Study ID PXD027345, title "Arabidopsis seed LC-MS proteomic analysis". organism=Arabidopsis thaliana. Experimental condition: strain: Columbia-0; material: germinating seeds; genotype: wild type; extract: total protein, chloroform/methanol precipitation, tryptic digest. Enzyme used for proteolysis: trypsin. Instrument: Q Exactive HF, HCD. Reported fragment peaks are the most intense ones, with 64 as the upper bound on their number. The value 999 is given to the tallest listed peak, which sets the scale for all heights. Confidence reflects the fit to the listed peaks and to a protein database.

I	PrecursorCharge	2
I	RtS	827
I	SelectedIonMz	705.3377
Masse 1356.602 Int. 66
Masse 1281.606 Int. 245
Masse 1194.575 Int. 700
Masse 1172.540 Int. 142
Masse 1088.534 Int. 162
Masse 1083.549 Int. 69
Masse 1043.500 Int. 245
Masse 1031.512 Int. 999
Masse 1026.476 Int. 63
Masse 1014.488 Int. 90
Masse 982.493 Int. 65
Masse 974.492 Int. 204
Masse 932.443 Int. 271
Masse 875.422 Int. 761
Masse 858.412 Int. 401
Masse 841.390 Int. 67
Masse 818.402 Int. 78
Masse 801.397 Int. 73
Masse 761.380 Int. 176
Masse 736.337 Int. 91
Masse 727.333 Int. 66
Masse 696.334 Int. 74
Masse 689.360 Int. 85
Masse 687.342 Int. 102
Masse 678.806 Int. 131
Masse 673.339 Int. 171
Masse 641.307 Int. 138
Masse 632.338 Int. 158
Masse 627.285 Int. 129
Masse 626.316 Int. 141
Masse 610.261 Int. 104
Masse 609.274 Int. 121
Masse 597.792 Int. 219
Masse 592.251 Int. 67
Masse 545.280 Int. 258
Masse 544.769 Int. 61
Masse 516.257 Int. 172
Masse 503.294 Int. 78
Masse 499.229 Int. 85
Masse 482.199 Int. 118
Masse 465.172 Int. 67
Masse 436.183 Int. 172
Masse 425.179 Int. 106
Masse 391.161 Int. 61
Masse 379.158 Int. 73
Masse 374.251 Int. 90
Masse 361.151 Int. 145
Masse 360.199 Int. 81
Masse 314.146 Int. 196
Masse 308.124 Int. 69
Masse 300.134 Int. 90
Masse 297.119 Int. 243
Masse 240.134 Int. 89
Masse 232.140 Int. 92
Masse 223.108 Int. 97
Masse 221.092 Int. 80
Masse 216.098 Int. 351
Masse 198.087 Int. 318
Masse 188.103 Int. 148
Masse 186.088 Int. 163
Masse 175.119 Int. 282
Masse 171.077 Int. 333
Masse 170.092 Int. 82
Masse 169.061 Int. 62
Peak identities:
  175.119 y1
  374.251 y3
  503.294 y4
  632.338 y5
  761.380 y6
  875.422 y7
  974.492 y8
  1031.512 y9
  516.257 y9++
  1194.575 y10
  597.792 y10++
  1281.606 y11
  641.307 y11++
  216.098 b2
  379.158 b3
  436.183 b4
  1014.488 y9-NH3
  198.087 b2-H2O
  361.151 b3-H2O
  609.274 b11-H2O++
  188.103 a2
  696.334 prec-H2O++
  221.092 internal-YG
  308.124 internal-SYG
Best match: (cam)-ASYGVNEEEAKR (85%)
Modified residues: carbamidomethylation on the N-terminus; Theoretical neutral mass: 1408.6583 Da; Matched intensity: 54%; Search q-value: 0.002; Precursor neutral mass: 1408.661 Da; Stretches of unproven order: A10-K11